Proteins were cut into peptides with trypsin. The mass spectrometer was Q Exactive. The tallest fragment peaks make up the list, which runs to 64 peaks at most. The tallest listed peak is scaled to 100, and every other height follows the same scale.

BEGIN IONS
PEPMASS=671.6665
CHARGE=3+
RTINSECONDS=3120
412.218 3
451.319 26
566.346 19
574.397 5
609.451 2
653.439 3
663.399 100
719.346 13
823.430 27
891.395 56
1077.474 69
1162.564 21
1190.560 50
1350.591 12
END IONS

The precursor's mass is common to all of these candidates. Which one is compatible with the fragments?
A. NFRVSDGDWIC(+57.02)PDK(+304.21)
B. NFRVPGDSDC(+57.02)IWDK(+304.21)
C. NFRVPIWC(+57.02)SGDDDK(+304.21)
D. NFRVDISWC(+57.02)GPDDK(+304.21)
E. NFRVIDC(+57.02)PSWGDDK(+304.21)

NFRVSDGDWIC(+57.02)PDK(+304.21), listed as A.

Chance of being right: 99%
Explained peaks: 451.319 y1 | 566.346 y2 | 663.399 y3 | 823.430 y4 | 412.218 y4^2 | 719.346 b6 | 891.395 b8 | 1077.474 b9 | 1190.560 b10 | 1350.591 b11 | 1162.564 a10